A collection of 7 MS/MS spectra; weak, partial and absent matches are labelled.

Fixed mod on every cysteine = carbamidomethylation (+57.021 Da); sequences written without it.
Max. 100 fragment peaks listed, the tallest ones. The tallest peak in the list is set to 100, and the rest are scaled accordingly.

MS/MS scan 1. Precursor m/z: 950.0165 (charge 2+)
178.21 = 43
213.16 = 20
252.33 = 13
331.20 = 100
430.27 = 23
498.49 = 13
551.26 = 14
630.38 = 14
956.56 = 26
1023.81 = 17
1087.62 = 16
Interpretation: VLNDQELMAAALSIVPSK
Reliability: high
Not ruled out: n/a
Modifications: none; Chemical formula: C83H143N21O27S; Monoisotopic mass: 1898.0183 Da; Explained intensity: 67%; Observed mass: 1898.018 Da; Stretches of unproven order: V1-L2, N3-L7, A9-L12, S13-I14, P16-K18
Ions assigned:
* 213.16 = b2+
* 331.20 = y3+
* 430.27 = y4+
* 630.38 = y6+
* 956.56 = y10+
* 1087.62 = y11+

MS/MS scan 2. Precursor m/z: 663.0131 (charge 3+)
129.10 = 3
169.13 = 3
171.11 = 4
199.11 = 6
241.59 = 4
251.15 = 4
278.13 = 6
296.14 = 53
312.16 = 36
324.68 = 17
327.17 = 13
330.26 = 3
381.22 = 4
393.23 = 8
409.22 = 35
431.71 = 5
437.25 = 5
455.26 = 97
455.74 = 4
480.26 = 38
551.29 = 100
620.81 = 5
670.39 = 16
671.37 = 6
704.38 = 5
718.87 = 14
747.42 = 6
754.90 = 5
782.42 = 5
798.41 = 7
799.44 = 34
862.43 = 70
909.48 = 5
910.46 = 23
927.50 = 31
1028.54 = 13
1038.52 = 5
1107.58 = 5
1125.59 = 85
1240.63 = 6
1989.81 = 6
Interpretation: SAHLAAPVDPTQESKPPNK
Reliability: very high
Not ruled out: n/a
Modifications: none; Chemical formula: C86H139N25O29; Monoisotopic mass: 1986.0171 Da; Explained intensity: 92%; Observed mass: 1986.017 Da; Stretches of unproven order: S1-H3, S14-K15, P16-K19
Ions assigned:
* 129.10 = y1-H2O+
* 171.11 = internal PT-CO
* 199.11 = internal PT
* 251.15 = internal HL
* 278.13 = b3-H2O+
* 296.14 = b3+
* 312.16 = internal PVD
* 324.68 = b7++
* 327.17 = internal PTQ
* 393.23 = internal AHLA
* 409.22 = b4+
* 455.26 = y4+
* 455.74 = y8-NH3++
* 480.26 = b5+
* 551.29 = b6+
* 620.81 = y11++
* 670.39 = y6+
* 718.87 = y13++
* 747.42 = b8+
* 799.44 = y7+
* 862.43 = b9+
* 909.48 = y8-H2O+
* 910.46 = y8-NH3+
* 927.50 = y8+
* 1028.54 = y9+
* 1107.58 = y10-H2O+
* 1125.59 = y10+
* 1240.63 = y11+

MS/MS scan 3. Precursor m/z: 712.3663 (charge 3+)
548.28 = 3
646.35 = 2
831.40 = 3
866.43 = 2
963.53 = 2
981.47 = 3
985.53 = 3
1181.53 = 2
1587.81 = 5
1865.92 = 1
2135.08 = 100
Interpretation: LRDLYESLASRPADSSQAR
Reliability: low
Not ruled out: n/a
Observed mass: 2134.077 Da
Ions assigned:
* 548.28 = y5+
* 831.40 = y8+
* 1587.81 = b14+
* 1865.92 = y17+
* 2135.08 = prec+

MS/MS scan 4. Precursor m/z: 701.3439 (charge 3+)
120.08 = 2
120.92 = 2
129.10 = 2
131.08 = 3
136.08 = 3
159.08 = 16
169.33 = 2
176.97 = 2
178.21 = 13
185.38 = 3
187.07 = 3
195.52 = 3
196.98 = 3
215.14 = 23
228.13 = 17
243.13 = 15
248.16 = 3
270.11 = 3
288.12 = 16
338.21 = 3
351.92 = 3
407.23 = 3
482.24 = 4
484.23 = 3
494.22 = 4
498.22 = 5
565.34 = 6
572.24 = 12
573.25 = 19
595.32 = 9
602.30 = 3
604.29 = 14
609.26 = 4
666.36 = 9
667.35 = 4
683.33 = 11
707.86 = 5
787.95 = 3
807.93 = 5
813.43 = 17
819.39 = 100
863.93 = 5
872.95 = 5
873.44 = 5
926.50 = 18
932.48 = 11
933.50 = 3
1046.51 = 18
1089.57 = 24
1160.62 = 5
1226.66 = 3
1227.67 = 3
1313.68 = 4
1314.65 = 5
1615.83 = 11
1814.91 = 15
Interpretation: TGEAESITSHYLFALGSYR
Reliability: very high
Not ruled out: n/a
Modifications: none; Chemical formula: C94H140N24O31; Monoisotopic mass: 2101.0116 Da; Explained intensity: 32%; Observed mass: 2101.010 Da; Stretches of unproven order: T1-G2, A4-E5, S6-I7, G16-R19
Ions assigned:
* 120.08 = F immonium
* 131.08 = a2+
* 136.08 = Y immonium
* 159.08 = b2+
* 270.11 = b3-H2O+
* 288.12 = b3+
* 482.24 = y4+
* 498.22 = b10-H2O++
* 595.32 = y5+
* 666.36 = y6+
* 707.86 = y12++
* 807.93 = y14++
* 813.43 = y7+
* 863.93 = y15-NH3++
* 926.50 = y8+
* 1089.57 = y9+
* 1226.66 = y10+
* 1313.68 = y11+
* 1814.91 = y16+

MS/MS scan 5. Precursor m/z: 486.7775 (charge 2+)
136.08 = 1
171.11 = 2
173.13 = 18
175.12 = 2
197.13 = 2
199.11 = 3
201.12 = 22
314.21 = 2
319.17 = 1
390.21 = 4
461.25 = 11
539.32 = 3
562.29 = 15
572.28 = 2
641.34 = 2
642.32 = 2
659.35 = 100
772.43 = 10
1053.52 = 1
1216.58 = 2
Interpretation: SLLPTAASGR
Reliability: very high
Not ruled out: n/a
Modifications: none; Chemical formula: C41H73N13O14; Monoisotopic mass: 971.5400 Da; Explained intensity: 94%; Observed mass: 971.540 Da; Stretches of unproven order: S1-L2, S8-G9
Ions assigned:
* 171.11 = internal PT-CO
* 173.13 = a2+
* 175.12 = y1+
* 199.11 = internal PT
* 201.12 = b2+
* 314.21 = b3+
* 319.17 = y3+
* 390.21 = y4+
* 461.25 = y5+
* 562.29 = y6+
* 641.34 = y7-H2O+
* 642.32 = y7-NH3+
* 659.35 = y7+
* 772.43 = y8+

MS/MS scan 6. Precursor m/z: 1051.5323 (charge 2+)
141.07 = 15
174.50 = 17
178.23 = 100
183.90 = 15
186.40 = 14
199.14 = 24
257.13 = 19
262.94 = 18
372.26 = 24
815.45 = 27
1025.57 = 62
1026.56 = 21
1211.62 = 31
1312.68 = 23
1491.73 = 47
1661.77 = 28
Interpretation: VVIEGYETGEPDDVLNPKK
Reliability: high
Not ruled out: n/a
Modifications: none; Chemical formula: C93H148N22O33; Monoisotopic mass: 2101.0579 Da; Explained intensity: 40%; Observed mass: 2101.050 Da; Stretches of unproven order: I3-E4, G5-E7, G9-E10, P11-N16, P17-K19
Ions assigned:
* 199.14 = b2+
* 372.26 = y3+
* 1025.57 = y9+
* 1211.62 = y11+
* 1312.68 = y12+
* 1661.77 = y15+

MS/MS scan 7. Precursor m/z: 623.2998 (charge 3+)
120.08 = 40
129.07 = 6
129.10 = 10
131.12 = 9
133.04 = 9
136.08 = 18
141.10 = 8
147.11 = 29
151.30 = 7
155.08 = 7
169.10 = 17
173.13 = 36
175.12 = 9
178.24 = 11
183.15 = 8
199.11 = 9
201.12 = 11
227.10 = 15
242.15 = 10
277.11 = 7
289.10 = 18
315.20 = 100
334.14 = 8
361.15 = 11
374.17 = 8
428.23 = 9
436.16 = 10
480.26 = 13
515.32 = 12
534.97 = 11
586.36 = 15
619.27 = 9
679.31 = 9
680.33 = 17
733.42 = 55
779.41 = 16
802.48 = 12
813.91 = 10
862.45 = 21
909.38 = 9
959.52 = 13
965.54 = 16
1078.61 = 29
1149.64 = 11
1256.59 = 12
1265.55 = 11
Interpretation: SLCQFADSPEFASIPAK
Reliability: very high
Not ruled out: n/a
Modifications: only the fixed ones; Chemical formula: C83H126N20O27S; Monoisotopic mass: 1866.8822 Da; Explained intensity: 62%; Observed mass: 1866.878 Da; Stretches of unproven order: S1-L2, Q4-S8, P9-E10, S13-I14, P15-A16
Ions assigned:
* 120.08 = F immonium
* 129.10 = y1-H2O+
* 133.04 = C(cam) immonium
* 141.10 = internal PA-CO
* 147.11 = y1+
* 169.10 = internal PA
* 173.13 = a2+
* 199.11 = internal PE-CO
* 201.12 = b2+
* 227.10 = internal PE
* 289.10 = internal CQ
* 315.20 = y3+
* 334.14 = internal FAD
* 361.15 = b3+
* 374.17 = internal PEF
* 436.16 = internal CQF
* 480.26 = y9++
* 515.32 = y5+
* 586.36 = y6+
* 733.42 = y7+
* 909.38 = b8+
* 959.52 = y9+

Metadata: The study's record names Spodoptera frugiperda and Trichoplusia ni. Digested with trypsin. Charge deconvolution was applied to those fragments whose charge was readable.